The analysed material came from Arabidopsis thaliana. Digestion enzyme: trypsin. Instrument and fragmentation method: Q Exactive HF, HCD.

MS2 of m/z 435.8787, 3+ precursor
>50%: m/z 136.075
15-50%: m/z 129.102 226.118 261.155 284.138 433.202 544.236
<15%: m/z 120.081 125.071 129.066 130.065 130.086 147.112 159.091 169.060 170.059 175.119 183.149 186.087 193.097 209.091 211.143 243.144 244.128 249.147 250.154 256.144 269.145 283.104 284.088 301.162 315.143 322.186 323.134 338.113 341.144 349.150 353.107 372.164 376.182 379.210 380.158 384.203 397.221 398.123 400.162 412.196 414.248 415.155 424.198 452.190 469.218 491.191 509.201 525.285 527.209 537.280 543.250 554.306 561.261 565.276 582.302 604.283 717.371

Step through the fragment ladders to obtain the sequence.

The precursor is at m/z 435.8787, its charge is 3+, and its neutral mass is 1304.614 Da.

y ions in order from the C-terminus, measured from water plus a proton (19.018):
y1 147.112: +128.094 = K
y2 261.155: +114.043 = N
y3 376.182: +115.027 = D
y4 433.202: +57.020 = G
y5 561.261: +128.059 = Q
Subtracting the last y ion from MH+: 744.36 = an open gap

b series, N-terminal end first, starting from the mass of a proton (1.007):
b2 211.143: +210.136 = possibly L/I + P (order not shown)
b3 397.221: +186.078 = W
b4 525.285: +128.064 = Q
b5 582.302: +57.017 = G

b 582.302 plus y 561.261 differs from the neutral mass plus two protons by 163.07 = Y

These singly charged ions give only part of the sequence: [210.136]WQGYQGDNK.

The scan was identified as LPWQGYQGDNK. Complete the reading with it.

210.136 Da is LP, whose residues add up to 210.137.
Its calculated mass is 1304.615 Da, and the precursor gives 1304.614.

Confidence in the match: 99%
Peak assignments: 147.11: y1, 261.16: y2, 376.18: y3, 433.20: y4, 561.26: y5, 211.14: b2, 397.22: b3, 525.29: b4, 582.30: b5, 129.10: y1-18, 130.09: y1-17, 243.14: y2-18, 244.13: y2-17, 543.25: y5-18, 544.24: y5-17, 379.21: b3-18, 565.28: b5-17, 183.15: a2, 554.31: a5, 186.09: QG internal, 256.14: PW-28 internal, 284.14: PW internal, 315.14: WQ internal, 349.15: QGY internal, 372.16: WQG internal, 412.20: PWQ internal, 415.16: QGDN internal, 469.22: PWQG internal, 136.08: immonium Y, 159.09: immonium W